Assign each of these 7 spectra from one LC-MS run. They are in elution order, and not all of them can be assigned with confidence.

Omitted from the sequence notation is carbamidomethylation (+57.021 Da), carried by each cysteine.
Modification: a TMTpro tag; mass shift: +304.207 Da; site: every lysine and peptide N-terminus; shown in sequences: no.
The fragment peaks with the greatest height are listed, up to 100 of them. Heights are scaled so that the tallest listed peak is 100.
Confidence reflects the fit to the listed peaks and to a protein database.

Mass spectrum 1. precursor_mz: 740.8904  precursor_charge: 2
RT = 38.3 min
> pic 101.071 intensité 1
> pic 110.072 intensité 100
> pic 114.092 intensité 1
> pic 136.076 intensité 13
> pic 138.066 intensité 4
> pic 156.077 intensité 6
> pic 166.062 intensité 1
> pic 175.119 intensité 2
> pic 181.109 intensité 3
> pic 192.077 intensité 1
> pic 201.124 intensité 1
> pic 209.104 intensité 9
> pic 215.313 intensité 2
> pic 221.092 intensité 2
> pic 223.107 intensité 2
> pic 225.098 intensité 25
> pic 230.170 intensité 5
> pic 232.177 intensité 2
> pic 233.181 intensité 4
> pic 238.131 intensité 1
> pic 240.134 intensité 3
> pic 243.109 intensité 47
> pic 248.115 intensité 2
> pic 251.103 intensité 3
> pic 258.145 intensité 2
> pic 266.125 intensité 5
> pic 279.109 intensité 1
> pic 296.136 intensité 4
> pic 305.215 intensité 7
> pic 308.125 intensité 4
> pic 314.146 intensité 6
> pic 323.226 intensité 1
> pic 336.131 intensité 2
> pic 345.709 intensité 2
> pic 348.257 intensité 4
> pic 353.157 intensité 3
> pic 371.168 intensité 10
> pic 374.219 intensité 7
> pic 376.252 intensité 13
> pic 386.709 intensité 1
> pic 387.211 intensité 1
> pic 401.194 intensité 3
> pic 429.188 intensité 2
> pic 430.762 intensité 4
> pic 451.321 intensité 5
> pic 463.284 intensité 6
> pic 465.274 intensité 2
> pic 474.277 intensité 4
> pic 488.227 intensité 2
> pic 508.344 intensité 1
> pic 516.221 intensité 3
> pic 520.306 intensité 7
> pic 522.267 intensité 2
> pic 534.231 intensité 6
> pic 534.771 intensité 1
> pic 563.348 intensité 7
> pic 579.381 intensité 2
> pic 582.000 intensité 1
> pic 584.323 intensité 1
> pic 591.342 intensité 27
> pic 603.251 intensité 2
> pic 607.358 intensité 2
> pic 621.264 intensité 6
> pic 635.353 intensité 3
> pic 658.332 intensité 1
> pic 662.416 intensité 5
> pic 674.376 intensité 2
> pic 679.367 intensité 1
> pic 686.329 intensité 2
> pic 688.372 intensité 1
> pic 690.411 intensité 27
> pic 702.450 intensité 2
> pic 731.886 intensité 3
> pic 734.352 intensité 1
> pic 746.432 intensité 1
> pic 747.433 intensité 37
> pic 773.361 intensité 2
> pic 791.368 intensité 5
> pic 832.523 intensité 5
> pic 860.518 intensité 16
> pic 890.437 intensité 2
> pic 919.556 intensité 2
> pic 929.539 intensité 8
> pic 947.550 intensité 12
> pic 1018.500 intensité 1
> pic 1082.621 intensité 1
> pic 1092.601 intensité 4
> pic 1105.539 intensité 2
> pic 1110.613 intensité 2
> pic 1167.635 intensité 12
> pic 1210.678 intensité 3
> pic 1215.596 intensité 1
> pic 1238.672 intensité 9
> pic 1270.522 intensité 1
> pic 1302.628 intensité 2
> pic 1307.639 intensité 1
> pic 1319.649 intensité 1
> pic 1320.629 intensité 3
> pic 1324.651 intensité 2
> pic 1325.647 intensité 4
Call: ASGAVGLSYGAHS
Confidence: 0.99
PTMs: only the fixed ones
Calculated mass: 1479.7642 Da
Bonds covered: 12 of 12
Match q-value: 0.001
Peak annotations: 110.072 imm(H) | 136.076 imm(Y) | 181.109 AH-CO internal | 201.124 LS internal | 209.104 AH internal | 221.092 YG internal | 223.107 SY-CO internal | 225.098 y2-H2O | 240.134 GLS-H2O internal | 243.109 y2 | 251.103 SY internal | 258.145 GLS internal | 266.125 GAH internal | 296.136 y3-H2O | 305.215 intact tag | 308.125 SYG internal | 314.146 y3 | 348.257 a1 | 353.157 y4-H2O | 371.168 y4 | 376.252 b1 | 429.188 YGAH internal | 463.284 b2 | 516.221 y5-H2O | 520.306 b3 | 534.231 y5 | 563.348 a4 | 591.342 b4 | 603.251 y6-H2O | 621.264 y6 | 662.416 a5 | 679.367 b12-H2O++ | 688.372 b12++ | 690.411 b5 | 731.886 parent-H2O++ | 734.352 y7 | 747.433 b6 | 773.361 y8-H2O | 791.368 y8 | 832.523 a7 | 860.518 b7 | 890.437 y9 | 919.556 a8 | 929.539 b8-H2O | 947.550 b8 | 1018.500 y11 | 1082.621 a9 | 1092.601 b9-H2O | 1105.539 y12 | 1110.613 b9 | 1167.635 b10 | 1210.678 a11 | 1238.672 b11

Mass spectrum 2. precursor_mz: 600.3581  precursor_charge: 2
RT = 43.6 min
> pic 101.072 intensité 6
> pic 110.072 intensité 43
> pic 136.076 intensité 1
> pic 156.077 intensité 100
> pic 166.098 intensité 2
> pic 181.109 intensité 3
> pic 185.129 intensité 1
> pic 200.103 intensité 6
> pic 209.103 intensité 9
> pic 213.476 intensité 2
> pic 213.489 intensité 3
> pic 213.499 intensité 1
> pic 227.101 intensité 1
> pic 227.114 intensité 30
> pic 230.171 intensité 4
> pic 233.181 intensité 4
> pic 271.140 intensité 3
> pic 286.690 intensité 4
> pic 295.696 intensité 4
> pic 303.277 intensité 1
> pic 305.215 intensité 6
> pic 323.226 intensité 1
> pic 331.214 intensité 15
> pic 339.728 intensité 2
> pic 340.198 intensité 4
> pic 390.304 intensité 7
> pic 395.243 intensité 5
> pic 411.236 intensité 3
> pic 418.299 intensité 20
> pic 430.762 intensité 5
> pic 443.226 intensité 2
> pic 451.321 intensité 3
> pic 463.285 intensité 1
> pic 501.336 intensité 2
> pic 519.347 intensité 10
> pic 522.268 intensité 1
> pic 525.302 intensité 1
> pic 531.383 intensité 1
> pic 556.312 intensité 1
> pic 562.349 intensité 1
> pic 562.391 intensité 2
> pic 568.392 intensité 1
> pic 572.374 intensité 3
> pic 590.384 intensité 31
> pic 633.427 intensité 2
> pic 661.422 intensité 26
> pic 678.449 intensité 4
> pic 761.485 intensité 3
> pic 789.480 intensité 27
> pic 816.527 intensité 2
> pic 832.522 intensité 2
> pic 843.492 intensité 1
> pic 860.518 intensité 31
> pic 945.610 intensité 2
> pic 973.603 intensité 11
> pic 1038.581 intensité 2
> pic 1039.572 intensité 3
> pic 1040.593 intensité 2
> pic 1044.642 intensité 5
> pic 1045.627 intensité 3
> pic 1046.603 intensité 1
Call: ITAAQALAH
Confidence: 0.99
PTMs: only the fixed ones
Calculated mass: 1198.6995 Da
Bonds covered: 8 of 8
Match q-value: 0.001
Peak annotations: 101.072 imm(Q) | 110.072 imm(H) | 156.077 y1 | 185.129 AL internal | 200.103 AQ internal | 209.103 y2-H2O | 227.114 y2 | 271.140 AAQ internal | 305.215 intact tag | 340.198 y3 | 390.304 a1 | 411.236 y4 | 418.299 b1 | 501.336 b2-H2O | 519.347 b2 | 522.268 y5-NH3 | 562.391 a3 | 572.374 b3-H2O | 590.384 b3 | 633.427 a4 | 661.422 b4 | 761.485 a5 | 789.480 b5 | 832.522 a6 | 843.492 b6-NH3 | 860.518 b6 | 945.610 a7 | 973.603 b7 | 1044.642 b8

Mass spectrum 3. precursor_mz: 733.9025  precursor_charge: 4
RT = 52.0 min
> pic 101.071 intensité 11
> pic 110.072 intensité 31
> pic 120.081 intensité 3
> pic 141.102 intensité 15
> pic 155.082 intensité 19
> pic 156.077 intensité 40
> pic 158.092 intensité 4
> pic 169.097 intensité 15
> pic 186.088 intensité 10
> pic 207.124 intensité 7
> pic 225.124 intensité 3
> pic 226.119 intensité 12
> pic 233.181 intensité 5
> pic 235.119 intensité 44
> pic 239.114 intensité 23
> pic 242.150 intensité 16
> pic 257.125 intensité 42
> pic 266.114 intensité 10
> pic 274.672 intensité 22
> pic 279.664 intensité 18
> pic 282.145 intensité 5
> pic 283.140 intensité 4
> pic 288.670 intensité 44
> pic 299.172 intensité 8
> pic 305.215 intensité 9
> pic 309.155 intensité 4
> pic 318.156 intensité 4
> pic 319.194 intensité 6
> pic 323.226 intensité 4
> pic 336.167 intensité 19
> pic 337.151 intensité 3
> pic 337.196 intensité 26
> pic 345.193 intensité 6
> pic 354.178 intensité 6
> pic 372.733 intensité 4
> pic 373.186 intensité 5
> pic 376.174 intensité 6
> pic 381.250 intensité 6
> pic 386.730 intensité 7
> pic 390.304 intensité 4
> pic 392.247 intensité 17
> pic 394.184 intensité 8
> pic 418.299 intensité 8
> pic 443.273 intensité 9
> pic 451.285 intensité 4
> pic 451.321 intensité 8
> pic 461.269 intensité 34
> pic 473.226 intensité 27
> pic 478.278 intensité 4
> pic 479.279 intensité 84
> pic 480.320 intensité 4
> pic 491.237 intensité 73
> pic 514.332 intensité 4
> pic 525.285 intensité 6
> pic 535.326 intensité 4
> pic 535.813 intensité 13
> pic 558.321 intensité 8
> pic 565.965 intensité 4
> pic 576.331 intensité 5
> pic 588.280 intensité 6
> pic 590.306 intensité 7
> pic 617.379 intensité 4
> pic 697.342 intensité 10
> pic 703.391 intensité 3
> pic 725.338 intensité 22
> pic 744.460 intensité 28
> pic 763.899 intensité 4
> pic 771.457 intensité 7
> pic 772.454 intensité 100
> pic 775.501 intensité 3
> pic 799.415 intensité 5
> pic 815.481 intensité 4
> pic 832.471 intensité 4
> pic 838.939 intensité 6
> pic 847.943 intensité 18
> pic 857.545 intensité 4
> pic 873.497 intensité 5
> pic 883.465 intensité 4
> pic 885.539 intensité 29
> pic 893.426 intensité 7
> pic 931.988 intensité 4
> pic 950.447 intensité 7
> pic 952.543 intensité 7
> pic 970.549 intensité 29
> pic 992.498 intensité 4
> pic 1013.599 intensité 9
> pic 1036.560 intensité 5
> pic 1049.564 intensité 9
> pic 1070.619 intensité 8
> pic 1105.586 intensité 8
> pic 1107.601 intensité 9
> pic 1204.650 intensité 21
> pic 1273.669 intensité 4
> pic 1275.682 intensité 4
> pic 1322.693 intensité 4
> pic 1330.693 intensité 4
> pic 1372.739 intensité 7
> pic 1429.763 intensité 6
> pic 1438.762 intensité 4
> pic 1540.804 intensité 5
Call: SSPPVLQGPAPAGFSQHPGLLVPHTH
Confidence: 0.99
PTMs: only the fixed ones
Calculated mass: 2931.5680 Da
Bonds covered: 21 of 25
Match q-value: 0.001
Peak annotations: 101.071 imm(Q) | 110.072 imm(H) | 120.081 imm(F) | 141.102 PA-CO internal | 155.082 GP internal | 156.077 y1 | 158.092 QG-CO internal | 169.097 PA internal | 186.088 QG internal | 207.124 HP-CO internal | 226.119 GPA internal | 235.119 HP internal | 239.114 y2-H2O | 242.150 LQ internal | 257.125 y2 | 282.145 SPP internal | 283.140 QGP internal | 299.172 LQG internal | 305.215 intact tag | 318.156 PHT-H2O internal | 336.167 PHT internal | 354.178 QGPA internal | 373.186 PAGF internal | 376.174 y3-H2O | 381.250 PGLL internal | 392.247 b1 | 394.184 y3 | 451.285 a2 | 461.269 b2-H2O | 473.226 y4-H2O | 479.279 b2 | 480.320 PGLLV internal | 491.237 y4 | 535.326 PPVLQ internal | 558.321 b3-H2O | 576.331 b3 | 588.280 PAGFSQ internal | 590.306 y5 | 703.391 y6 | 744.460 a5 | 763.899 y14++ | 772.454 b5 | 799.415 y15++ | 838.939 y16-H2O++ | 847.943 y16++ | 857.545 a6 | 873.497 y8 | 883.465 y17++ | 885.539 b6 | 931.988 y18++ | 952.543 y9-H2O | 970.549 y9 | 1013.599 b7 | 1070.619 b8 | 1107.601 y10 | 1322.693 y12

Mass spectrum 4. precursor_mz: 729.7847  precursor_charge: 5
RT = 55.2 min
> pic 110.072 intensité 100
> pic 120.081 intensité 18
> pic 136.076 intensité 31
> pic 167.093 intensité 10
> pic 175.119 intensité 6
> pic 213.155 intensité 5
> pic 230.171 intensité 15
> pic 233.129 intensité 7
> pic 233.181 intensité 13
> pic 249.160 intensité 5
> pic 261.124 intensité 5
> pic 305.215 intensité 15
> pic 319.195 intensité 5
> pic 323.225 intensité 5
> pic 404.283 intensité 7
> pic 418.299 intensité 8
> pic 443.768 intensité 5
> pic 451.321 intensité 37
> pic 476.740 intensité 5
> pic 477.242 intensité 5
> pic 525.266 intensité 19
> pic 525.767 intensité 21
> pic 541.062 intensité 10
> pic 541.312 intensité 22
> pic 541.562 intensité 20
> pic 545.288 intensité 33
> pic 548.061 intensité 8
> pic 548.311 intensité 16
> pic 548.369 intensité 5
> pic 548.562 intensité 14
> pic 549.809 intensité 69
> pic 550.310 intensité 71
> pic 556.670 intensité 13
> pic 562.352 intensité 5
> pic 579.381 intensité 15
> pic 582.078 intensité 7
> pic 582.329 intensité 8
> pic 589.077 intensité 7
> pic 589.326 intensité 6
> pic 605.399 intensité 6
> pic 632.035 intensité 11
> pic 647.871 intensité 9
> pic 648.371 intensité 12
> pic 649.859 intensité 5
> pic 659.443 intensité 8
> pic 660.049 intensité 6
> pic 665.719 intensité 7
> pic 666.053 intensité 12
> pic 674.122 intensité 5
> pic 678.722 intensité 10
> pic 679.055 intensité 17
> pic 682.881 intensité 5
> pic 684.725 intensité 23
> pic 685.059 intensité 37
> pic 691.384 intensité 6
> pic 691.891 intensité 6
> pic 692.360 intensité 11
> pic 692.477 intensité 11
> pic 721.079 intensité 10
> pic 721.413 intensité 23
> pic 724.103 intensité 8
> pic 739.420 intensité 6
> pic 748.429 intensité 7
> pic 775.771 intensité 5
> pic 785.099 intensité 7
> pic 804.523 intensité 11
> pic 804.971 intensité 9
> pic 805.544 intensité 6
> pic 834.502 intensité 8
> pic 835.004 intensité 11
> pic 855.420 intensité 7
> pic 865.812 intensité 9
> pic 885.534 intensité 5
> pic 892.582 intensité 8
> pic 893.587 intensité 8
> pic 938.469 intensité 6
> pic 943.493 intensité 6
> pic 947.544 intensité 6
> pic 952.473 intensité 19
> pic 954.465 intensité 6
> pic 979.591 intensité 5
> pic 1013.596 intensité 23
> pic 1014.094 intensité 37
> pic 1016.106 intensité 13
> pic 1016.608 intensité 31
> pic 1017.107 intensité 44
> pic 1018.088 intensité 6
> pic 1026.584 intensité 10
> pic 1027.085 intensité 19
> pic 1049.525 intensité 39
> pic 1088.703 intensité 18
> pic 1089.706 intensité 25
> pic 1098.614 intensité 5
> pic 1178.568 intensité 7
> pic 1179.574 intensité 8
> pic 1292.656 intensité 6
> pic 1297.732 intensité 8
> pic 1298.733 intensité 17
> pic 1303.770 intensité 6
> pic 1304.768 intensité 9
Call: RKPQIICYPETGHYIEPPYFPLCR as its M+2 isotope
Confidence: 0.80
Other possibilities: other (0.20)
Peak annotations: 110.072 imm(H) | 120.081 imm(F) | 136.076 imm(Y) | 175.119 y1 | 305.215 intact tag | 476.740 y7++ | 477.242 y7++ 13C | 525.266 y8++ | 525.767 y8++ 13C | 545.288 y4 | 556.670 b8+++ | 632.035 b10+++ | 665.719 b11+++ | 666.053 b11+++ 13C | 684.725 b12+++ | 685.059 b12+++ 13C | 692.360 y5 | 834.502 b8++ | 835.004 b8++ 13C | 855.420 y6 | 947.544 b10++ | 952.473 y7 | 1026.584 b12++ | 1027.085 b12++ 13C | 1049.525 y8 | 1178.568 y9 | 1179.574 y9 13C

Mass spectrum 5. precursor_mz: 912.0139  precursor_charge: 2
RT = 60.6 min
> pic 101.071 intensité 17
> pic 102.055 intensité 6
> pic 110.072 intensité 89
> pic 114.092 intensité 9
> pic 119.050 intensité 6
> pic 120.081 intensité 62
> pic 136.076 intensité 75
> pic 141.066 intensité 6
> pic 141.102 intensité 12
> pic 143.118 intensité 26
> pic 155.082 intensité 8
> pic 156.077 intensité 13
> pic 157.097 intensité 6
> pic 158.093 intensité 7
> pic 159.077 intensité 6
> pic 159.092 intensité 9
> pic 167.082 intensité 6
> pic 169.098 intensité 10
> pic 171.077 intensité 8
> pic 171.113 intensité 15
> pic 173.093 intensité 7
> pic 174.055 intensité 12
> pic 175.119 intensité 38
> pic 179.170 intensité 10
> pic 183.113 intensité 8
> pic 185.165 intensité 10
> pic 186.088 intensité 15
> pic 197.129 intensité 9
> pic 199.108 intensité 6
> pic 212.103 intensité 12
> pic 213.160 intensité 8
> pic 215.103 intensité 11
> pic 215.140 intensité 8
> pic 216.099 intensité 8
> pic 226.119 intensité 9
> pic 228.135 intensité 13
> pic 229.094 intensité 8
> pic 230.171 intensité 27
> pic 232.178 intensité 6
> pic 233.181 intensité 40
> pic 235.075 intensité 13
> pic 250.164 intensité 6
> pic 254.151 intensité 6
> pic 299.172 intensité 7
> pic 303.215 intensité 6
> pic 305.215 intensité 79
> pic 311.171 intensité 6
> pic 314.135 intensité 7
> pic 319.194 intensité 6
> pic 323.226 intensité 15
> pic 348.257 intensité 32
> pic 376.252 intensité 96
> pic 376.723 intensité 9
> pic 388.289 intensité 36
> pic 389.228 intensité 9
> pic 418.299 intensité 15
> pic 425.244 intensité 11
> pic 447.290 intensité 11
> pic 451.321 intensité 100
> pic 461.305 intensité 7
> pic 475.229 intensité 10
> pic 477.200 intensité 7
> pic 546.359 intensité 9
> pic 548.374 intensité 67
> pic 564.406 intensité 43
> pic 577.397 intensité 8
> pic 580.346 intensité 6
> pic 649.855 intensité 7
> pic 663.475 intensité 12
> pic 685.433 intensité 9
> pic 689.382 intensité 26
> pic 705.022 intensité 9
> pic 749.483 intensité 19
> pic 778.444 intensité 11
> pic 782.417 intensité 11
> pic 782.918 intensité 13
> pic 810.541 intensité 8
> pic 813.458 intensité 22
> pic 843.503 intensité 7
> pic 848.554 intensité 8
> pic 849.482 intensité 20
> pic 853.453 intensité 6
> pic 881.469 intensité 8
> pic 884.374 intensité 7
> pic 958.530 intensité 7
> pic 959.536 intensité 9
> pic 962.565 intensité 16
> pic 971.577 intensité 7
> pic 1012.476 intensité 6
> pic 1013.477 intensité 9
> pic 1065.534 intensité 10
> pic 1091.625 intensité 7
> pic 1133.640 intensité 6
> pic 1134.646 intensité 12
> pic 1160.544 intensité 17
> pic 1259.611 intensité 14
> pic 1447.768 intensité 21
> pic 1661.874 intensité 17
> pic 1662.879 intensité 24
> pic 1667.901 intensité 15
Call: APTDYCFVLK as its M+1 isotope
Confidence: 0.99
PTMs: only the fixed ones
Calculated mass: 1820.9992 Da
Bonds covered: 6 of 9
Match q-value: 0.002
Peak annotations: 120.081 imm(F) | 136.076 imm(Y) | 305.215 intact tag | 314.135 PTD internal | 348.257 a1 | 376.252 b1 | 451.321 y1 | 477.200 PTDY internal | 546.359 a3 | 564.406 y2 | 663.475 y3 | 689.382 b4 | 810.541 y4 | 1012.476 b6 | 1013.477 b6 13C | 1133.640 y6 | 1134.646 y6 13C

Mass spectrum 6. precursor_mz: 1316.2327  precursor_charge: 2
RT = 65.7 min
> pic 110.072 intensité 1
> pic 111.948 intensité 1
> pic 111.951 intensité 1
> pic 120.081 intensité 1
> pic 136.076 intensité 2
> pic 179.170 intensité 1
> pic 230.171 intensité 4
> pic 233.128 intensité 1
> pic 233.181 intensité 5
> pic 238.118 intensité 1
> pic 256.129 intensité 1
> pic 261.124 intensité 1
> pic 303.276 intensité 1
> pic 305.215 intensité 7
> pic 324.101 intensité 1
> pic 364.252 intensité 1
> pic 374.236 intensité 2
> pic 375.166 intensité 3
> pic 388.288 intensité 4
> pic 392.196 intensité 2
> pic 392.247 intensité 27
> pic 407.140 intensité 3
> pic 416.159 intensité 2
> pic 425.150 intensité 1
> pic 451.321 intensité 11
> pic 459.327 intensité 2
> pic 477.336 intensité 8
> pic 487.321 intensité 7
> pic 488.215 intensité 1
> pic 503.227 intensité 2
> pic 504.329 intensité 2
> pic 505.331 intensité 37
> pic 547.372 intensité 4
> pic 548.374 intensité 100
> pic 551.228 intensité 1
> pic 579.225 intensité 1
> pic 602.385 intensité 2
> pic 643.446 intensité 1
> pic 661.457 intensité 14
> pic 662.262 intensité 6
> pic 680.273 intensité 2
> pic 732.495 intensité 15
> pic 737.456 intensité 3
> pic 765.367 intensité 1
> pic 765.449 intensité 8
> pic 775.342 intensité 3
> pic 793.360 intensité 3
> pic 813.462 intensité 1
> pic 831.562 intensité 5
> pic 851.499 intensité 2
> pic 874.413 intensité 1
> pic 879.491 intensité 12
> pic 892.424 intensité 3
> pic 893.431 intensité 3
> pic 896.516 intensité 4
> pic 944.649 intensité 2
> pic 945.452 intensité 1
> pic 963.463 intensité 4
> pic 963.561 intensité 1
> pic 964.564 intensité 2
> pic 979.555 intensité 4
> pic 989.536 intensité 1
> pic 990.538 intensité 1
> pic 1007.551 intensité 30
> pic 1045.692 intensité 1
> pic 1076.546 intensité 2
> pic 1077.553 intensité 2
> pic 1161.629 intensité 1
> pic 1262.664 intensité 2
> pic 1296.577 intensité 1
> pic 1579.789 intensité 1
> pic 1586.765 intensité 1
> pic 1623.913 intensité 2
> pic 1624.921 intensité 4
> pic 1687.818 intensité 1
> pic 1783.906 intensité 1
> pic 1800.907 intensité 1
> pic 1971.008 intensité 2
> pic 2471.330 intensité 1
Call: SLPYNQPGTCYTLVALPK as its M+1 isotope
Confidence: 0.90
PTMs: only the fixed ones
Calculated mass: 2629.4435 Da
Bonds covered: 15 of 17
Peak annotations: 136.076 imm(Y) | 233.128 PY-CO internal | 238.118 PGT-H2O internal | 256.129 PGT internal | 261.124 PY internal | 305.215 intact tag | 324.101 CY internal | 364.252 a1 | 375.166 PYN internal | 392.247 b1 | 407.140 TCY-H2O internal | 416.159 PGTC internal | 425.150 TCY internal | 451.321 y1 | 477.336 a2 | 487.321 b2-H2O | 503.227 PYNQ internal | 505.331 b2 | 548.374 y2 | 579.225 PGTCY internal | 602.385 b3 | 643.446 y3-H2O | 661.457 y3 | 680.273 PGTCYT internal | 732.495 y4 | 737.456 a4 | 765.449 b4 | 831.562 y5 | 851.499 a5 | 879.491 b5 | 944.649 y6 | 979.555 a6 | 989.536 b6-H2O | 990.538 b6-H2O 13C | 1007.551 b6 | 1045.692 y7 | 1161.629 b8 | 1262.664 b9 | 1623.913 y12 | 1624.921 y12 13C

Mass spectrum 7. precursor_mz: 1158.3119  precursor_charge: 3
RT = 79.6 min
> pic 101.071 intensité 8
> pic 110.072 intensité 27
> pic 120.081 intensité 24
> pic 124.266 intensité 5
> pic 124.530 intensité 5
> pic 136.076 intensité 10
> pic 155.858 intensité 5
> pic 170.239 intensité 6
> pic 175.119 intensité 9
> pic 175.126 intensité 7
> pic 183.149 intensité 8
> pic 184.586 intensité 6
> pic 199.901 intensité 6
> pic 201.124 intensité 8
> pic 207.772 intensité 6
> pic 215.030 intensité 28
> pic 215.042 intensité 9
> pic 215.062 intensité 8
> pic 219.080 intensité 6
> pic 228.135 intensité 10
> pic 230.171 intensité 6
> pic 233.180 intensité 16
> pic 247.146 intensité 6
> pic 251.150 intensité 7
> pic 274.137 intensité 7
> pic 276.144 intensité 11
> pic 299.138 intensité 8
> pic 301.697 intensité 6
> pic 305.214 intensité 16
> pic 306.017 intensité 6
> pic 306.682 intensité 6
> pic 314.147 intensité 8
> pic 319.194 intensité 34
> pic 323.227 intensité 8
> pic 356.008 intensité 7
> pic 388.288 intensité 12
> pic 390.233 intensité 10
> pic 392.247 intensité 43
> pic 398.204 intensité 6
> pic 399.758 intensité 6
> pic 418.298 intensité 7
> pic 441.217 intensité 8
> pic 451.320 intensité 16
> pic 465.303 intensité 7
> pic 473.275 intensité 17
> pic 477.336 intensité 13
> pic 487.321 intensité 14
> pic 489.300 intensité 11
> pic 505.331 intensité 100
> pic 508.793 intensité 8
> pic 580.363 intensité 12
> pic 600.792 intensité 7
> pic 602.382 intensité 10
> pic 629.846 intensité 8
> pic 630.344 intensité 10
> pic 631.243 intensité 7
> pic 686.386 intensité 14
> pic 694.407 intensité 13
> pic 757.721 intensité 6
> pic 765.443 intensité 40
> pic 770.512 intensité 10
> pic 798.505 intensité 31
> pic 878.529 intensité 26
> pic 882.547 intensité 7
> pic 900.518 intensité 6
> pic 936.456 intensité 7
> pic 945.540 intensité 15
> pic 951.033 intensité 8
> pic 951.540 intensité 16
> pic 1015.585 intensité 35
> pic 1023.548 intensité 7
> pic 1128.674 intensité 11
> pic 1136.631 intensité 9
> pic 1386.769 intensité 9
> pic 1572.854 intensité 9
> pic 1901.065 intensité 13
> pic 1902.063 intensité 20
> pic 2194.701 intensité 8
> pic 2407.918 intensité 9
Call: SLPPVM[Oxidation]AQN[Deamidated]LSIPLAFACLLHLANEK
Confidence: 0.50
Other possibilities: SLPPVM[Oxidation]AQNLSIPLAFACLLHLANEK as its M+1 isotope (0.35); SLPPVM[Oxidation]AQ[Deamidated]NLSIPLAFACLLHLANEK (0.05)
A deamidated peptide is hard to tell from a heavier isotope of the unmodified one.
Peak annotations (top candidate): 101.071 imm(Q) | 110.072 imm(H) | 120.081 imm(F) | 201.124 LS internal | 219.080 M[Oxidation]A internal | 251.150 LH internal | 305.214 intact tag | 392.247 b1 | 441.217 PPVM[Oxidation] internal | 451.320 y1 | 477.336 a2 | 487.321 b2-H2O | 505.331 b2 | 580.363 y2 | 602.382 b3 | 694.407 y3 | 765.443 y4 | 770.512 a5 | 798.505 b5 | 878.529 y5 | 945.540 b6 | 951.033 y14++ | 951.540 y14++ 13C | 1015.585 y6 | 1128.674 y7 | 1572.854 b12 | 1901.065 y14 | 1902.063 y14 13C

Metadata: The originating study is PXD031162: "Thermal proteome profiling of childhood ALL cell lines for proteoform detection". The sample comes from Homo sapiens. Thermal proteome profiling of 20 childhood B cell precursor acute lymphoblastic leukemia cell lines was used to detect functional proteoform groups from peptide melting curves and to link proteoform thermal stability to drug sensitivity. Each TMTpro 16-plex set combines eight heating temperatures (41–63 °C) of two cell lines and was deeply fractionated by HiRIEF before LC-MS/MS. Sample details: material: cells; health: childhood B cell precursor acute lymphoblastic leukemia; extract: soluble protein after heat treatment; fraction: 55. Peptides were generated by digestion with trypsin. Which instrument and fragmentation? Q Exactive HF and HCD.